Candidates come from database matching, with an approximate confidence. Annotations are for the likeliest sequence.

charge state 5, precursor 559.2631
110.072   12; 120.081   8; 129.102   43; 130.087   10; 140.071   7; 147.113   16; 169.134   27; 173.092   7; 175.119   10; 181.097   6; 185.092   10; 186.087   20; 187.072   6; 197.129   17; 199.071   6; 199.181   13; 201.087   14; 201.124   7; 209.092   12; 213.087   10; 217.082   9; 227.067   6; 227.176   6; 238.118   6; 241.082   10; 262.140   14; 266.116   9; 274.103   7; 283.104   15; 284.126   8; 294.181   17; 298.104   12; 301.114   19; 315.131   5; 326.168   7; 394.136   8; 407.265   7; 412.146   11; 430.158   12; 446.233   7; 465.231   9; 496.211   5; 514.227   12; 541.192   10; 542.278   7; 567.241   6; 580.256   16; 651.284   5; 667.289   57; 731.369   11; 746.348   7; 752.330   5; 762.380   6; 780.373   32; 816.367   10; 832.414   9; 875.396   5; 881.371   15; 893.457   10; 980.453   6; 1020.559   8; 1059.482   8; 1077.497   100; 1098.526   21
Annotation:
110.072 → imm. H
129.102 → y1-H2O+
130.087 → y1-NH3+
147.113 → y1+
213.087 → b2-H2O+
262.140 → y2+
274.103 → TDG internal
284.126 → b3-H2O+
496.211 → y4-H2O+
514.227 → y4+
651.284 → y5+
731.369 → b7+
752.330 → y6+
881.371 → y7+
980.453 → y8+
1059.482 → y9-H2O+
1077.497 → y9+
Proposed peptide: ETAETAKPVAEDTTDGVPVETHHDDK [90%]
Molecular formula: C116H182N32O48 | Calculated mass: 2791.2784 Da | Bond coverage: 9 of 25 | Order not shown by the fragments: E1-K7, P8-V17, H23-D24

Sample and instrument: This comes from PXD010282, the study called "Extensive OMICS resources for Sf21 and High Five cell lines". Species in the dataset: Spodoptera frugiperda and Trichoplusia ni. Proteins were digested with trypsin. Fragment m/z values are singly charged equivalents where a charge could be assigned, and as recorded otherwise.